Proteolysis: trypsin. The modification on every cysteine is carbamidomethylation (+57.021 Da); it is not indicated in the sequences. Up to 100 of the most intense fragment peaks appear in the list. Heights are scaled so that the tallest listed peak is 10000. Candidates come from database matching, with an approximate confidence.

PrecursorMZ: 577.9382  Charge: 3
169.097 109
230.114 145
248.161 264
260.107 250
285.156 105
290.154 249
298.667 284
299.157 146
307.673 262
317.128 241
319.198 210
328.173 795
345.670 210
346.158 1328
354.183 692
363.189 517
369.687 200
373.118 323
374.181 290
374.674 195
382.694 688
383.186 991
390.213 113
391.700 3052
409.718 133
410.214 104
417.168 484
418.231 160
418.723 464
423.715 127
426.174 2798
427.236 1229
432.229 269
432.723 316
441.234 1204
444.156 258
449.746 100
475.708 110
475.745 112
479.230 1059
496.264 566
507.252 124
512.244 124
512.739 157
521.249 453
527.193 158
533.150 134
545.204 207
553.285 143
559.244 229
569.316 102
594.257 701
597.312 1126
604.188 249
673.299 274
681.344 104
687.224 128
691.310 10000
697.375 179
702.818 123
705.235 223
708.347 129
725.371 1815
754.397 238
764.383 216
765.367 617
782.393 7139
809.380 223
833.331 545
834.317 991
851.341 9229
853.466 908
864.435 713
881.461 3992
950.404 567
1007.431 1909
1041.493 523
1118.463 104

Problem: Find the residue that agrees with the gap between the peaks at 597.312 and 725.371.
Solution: The difference is 128.059, which corresponds to glutamine (Q), residue mass 128.059.

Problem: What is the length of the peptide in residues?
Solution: It contains 16 residues.

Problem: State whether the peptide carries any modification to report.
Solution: No, nothing to report.

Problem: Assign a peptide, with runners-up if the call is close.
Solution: NGRPATQGVCPDCATK, good

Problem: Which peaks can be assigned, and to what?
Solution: y6 = 691.310, y7 = 851.341, b8 = 782.393, b9 = 881.461, b8++ = 391.700, y7++ = 426.174, y9 = 1007.431, b7 = 725.371, y6++ = 346.158, b9++ = 441.234, b6 = 597.312, y4 = 479.230, b8-NH3++ = 383.186, y7-NH3 = 834.317, a9 = 853.466, b3 = 328.173, b9-NH3 = 864.435, y5 = 594.257, b7-H2O++ = 354.183, b8-H2O++ = 382.694, b8-NH3 = 765.367, y8 = 950.404, b5 = 496.264, y7-H2O = 833.331, b10 = 1041.493, b7++ = 363.189, y7-H2O++ = 417.168, b10++ = 521.249, int. CPD = 373.118, b9-NH3++ = 432.723, y6-H2O = 673.299, b9-H2O++ = 432.229, y2 = 248.161, int. PDCA = 444.156, int. VC = 260.107, b6-H2O++ = 290.154, int. GVC = 317.128, a8 = 754.397, y10-H2O++ = 559.244, y15++ = 809.380, b8-H2O = 764.383, y3 = 319.198, int. PDCAT = 545.204, a7 = 697.375, b10-NH3++ = 512.739, b6++ = 299.157, int. TQ = 230.114, int. CPDC = 533.150, b7-NH3 = 708.347, b10-H2O++ = 512.244, y13++ = 702.818, y8++ = 475.708, int. PA = 169.097, int. QGV = 285.156, y10-NH3 = 1118.463, a6 = 569.316

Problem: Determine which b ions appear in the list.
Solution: b3, b5, b6, b7, b8, b9 and b10.

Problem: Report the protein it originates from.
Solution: DUF5679 domain-containing protein (C1G86_1334, A0A142VBG2), residues 24 to 39.

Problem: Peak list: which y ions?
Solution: y2, y3, y4, y5, y6, y7, y8, y9, y13 and y15.